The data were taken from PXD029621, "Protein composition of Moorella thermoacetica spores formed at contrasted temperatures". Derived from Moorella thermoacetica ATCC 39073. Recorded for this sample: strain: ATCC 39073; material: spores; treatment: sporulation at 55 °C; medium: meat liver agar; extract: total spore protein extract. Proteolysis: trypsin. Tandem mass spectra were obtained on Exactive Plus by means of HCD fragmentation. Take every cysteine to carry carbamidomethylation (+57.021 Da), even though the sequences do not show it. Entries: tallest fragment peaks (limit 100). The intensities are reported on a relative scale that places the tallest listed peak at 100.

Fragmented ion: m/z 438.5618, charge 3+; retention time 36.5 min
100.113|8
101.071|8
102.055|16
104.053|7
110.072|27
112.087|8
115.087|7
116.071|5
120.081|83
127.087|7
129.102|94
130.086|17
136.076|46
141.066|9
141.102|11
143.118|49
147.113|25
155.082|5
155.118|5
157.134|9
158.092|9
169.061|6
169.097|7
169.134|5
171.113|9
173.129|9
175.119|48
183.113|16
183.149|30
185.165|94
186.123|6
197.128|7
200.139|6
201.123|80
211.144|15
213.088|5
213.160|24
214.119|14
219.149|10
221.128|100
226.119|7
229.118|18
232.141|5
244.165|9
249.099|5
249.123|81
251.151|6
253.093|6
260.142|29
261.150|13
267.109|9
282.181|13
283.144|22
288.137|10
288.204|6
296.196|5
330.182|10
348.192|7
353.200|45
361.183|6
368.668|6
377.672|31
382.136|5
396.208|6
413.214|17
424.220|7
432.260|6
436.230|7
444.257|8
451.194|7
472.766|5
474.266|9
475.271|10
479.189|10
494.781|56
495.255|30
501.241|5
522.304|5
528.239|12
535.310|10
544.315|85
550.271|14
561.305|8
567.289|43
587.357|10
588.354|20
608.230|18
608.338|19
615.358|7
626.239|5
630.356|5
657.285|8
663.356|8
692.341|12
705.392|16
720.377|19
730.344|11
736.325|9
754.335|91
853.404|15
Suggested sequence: LVTFVPEDHEK
Conf.: 99%
Other contenders: n/a
Modifications: none | Chemical formula: C60H92N14O19 | Precursor mass error: -2.1 ppm | Share of listed intensity explained: 32% | Bond coverage: 7 of 10
Matched peaks: E immonium (102.055), H immonium (110.072), F immonium (120.081), y1-H2O (129.102), y1-NH3 (130.086), y1 (147.113), a2 (185.165), b2 (213.160), b3-H2O (296.196), internal-VTF-H2O (330.182), internal-VTF (348.192), y6-H2O++ (368.668), y6++ (377.672), internal-EDH (382.136), y3 (413.214), internal-PEDH (479.189), y4 (528.239), internal-PEDHE (608.230), y5 (657.285), y6-H2O (736.325), y6 (754.335), y7 (853.404)